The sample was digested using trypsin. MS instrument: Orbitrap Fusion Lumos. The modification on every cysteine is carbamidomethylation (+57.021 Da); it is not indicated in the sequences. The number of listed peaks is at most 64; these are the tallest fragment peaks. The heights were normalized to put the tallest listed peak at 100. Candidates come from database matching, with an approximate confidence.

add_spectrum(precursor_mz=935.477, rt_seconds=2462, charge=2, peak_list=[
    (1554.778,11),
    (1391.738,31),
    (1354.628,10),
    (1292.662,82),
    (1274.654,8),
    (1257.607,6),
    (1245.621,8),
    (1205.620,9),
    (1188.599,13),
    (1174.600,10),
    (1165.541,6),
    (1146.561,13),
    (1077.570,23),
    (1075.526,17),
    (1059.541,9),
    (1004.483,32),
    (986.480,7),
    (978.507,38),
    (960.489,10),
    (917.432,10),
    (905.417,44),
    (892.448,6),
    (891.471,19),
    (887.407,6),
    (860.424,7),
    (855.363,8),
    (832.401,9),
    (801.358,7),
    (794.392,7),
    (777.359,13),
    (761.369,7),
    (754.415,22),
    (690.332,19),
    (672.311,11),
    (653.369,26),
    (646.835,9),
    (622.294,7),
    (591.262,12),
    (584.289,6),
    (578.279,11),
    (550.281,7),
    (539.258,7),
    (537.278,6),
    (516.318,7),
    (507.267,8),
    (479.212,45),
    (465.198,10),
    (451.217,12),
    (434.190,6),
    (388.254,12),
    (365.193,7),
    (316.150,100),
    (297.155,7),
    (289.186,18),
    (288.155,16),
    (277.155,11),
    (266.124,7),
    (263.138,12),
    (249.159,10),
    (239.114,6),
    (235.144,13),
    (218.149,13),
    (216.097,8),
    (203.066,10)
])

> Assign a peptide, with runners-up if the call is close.
SDIYVSQVSHTHQVAAK
ID confidence: 0.99

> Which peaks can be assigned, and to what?
y_2 +AK at 218.149 | y_3 +A at 289.186 | y_4 +V at 388.254 | y_5 +Q at 516.318 | y_6 +H at 653.369 | y_7 +T at 754.415 | y_8 +H at 891.471 | y_9 +S at 978.507 | y_10 +V at 1077.570 | y_11 +Q at 1205.620 | y_12 +S at 1292.662 | y_12++ at 646.835 | y_13 +V at 1391.738 | y_14 +Y at 1554.778 | b_2 +SD at 203.066 | b_3 +I at 316.150 | b_4 +Y at 479.212 | b_5 +V at 578.279 | b_8 +SQV at 892.448 | b_12 at 1354.628 | y_9-H2O at 960.489 | y_11-NH3 at 1188.599 | y_12-H2O at 1274.654 | a_3 at 288.155 | a_4 at 451.217 | a_5 at 550.281 | internal-SQ at 216.097 | internal-YV-CO at 235.144 | internal-HT at 239.114 | internal-IY-CO at 249.159 | internal-YV at 263.138 | internal-HQ at 266.124 | internal-IY at 277.155 | internal-HQV at 365.193